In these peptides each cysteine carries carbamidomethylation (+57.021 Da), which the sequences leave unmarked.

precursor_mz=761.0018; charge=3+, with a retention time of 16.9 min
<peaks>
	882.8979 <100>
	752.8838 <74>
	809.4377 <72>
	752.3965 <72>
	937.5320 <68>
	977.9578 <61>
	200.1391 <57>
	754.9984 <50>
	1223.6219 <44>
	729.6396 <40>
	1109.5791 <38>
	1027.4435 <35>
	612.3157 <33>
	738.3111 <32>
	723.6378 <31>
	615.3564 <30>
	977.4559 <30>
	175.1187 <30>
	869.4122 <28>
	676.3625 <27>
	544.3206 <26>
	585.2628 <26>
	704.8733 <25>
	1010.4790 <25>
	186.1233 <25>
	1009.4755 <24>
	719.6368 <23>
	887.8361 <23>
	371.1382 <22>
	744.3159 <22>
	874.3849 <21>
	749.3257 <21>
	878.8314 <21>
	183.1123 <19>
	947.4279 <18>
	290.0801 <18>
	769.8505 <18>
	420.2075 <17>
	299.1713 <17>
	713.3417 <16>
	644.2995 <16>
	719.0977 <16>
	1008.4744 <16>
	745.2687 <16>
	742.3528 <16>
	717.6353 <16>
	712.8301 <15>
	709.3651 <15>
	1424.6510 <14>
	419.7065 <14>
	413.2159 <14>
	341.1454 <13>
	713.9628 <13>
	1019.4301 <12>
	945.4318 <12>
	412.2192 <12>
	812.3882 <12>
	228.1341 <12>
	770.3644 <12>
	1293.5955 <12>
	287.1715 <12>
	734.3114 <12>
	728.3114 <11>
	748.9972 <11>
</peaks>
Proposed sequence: QVCEPENPCKDKTHNCHK
P(correct): 0.90
Mods: only the fixed ones | Mass error: +0.1 ppm | Share of listed intensity explained: 22% | Backbone bonds with an ion: 5 of 17 | Measured neutral mass: 2279.984 Da | Residues the ladder does not order: Q1-V2, P5-E6, P8-K18
What each peak is: {"882.90": "y14 2+", "200.14": "a2", "755.00": "prec-H2O 3+", "1027.44": "y16 2+", "371.14": "b3-NH3", "874.38": "y14-NH3 2+", "947.43": "y15 2+", "769.85": "y12 2+", "712.83": "y11 2+", "1424.65": "y11", "341.15": "int. PEN", "228.13": "b2"}

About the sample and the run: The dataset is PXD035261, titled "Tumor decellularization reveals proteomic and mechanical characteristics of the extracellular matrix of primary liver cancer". The sample under study is from Homo sapiens. Digestion: trypsin. Spectra were acquired by HCD fragmentation; the instrument was Orbitrap Fusion Lumos.